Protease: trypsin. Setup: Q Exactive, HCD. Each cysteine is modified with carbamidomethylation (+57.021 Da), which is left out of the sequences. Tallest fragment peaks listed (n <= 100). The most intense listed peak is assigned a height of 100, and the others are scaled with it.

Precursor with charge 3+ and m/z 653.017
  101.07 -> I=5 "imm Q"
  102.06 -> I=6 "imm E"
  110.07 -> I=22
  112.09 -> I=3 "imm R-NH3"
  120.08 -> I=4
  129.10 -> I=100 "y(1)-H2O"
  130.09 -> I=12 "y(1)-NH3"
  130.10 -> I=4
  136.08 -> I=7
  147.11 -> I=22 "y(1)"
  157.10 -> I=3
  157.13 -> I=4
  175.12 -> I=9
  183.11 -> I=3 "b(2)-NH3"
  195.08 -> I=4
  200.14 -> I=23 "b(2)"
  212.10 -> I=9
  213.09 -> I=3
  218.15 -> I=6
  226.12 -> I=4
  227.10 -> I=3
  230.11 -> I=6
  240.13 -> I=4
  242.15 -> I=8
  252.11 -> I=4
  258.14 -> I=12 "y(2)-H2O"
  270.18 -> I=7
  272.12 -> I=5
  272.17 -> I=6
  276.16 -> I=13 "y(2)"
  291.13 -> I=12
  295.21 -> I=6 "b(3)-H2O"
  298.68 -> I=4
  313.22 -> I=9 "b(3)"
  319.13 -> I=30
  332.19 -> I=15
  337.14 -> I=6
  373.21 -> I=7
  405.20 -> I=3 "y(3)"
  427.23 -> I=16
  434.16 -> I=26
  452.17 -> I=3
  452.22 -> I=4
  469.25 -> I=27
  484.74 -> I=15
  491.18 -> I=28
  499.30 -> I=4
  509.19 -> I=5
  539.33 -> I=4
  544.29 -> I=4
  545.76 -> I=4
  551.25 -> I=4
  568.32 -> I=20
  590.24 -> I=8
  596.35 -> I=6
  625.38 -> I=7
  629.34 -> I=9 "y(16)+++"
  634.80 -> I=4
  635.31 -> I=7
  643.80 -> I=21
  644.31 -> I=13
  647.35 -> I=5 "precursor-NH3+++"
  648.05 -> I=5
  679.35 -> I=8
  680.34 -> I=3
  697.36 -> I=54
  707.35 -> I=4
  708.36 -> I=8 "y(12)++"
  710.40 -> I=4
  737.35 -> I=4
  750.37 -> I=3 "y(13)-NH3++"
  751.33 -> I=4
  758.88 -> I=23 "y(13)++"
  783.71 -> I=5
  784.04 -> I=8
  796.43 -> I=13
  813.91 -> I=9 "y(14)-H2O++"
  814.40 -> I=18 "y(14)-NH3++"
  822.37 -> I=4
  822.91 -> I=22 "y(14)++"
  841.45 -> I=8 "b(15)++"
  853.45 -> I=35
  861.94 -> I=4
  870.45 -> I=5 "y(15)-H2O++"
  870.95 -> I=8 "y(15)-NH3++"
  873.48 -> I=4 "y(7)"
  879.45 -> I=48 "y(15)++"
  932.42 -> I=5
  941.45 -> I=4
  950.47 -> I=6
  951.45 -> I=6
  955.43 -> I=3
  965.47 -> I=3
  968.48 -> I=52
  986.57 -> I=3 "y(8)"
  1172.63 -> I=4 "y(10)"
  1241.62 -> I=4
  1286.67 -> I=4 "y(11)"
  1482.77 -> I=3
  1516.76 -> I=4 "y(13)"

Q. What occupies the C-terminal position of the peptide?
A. Lysine (K)

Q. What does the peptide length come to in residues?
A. Number of residues: 17.

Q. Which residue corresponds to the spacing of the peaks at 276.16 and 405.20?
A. The gap equals 129.04 and corresponds to glutamate (E), which has a residue mass of 129.04.

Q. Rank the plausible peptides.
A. {"AKLQTENGELARQLEEK": 0.99}